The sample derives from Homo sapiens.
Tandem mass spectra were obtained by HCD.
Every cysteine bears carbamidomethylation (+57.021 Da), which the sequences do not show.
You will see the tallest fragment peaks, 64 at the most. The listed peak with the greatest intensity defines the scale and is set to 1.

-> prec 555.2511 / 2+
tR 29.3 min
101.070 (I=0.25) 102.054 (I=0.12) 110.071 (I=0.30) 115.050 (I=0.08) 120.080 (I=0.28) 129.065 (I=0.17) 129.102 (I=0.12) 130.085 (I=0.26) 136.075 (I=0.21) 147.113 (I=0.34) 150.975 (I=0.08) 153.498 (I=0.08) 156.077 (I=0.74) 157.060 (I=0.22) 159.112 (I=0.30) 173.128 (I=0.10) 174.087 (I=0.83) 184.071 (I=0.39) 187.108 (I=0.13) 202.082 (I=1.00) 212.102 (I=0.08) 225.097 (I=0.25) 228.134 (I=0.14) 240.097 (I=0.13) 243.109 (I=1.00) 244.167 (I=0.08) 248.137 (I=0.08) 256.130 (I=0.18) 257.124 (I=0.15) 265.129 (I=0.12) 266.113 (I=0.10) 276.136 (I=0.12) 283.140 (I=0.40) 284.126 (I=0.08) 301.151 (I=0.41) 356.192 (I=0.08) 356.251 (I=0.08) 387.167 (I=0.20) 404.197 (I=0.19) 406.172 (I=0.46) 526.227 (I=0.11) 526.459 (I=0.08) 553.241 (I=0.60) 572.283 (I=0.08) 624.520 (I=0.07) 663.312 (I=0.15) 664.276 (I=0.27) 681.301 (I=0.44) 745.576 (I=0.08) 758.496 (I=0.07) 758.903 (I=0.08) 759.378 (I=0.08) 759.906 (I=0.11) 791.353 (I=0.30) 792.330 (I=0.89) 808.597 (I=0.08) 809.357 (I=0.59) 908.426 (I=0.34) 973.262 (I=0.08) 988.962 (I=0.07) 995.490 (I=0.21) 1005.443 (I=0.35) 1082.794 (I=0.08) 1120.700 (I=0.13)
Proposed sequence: NSVQQFYSH
Reliability: 99%
PTMs: none; Chemical formula: C49H68N14O16; Mass error: -5.5 ppm; Explained intensity: 71%; Bonds covered: 7 of 8; Protein match: EMILIN-2 (EMILIN2, Q9BXX0); Residues: 760-768; Organism: Homo sapiens; Stretches of unproven order: N1-S2
What each peak is:
Q immonium 101.070
H immonium 110.071
F immonium 120.080
Y immonium 136.075
y1 156.077
internal-SV-CO 159.112
a2 174.087
b2-H2O 184.071
internal-SV 187.108
b2 202.082
y2-H2O 225.097
internal-VQ 228.134
y2 243.109
internal-QQ 257.124
internal-QF 276.136
b3-H2O 283.140
b3-NH3 284.126
b3 301.151
internal-VQQ 356.192
y3 406.172
internal-QFYS 526.227
y4 553.241
y5-NH3 664.276
y5 681.301
y6-H2O 791.353
y6-NH3 792.330
y6 809.357
y7 908.426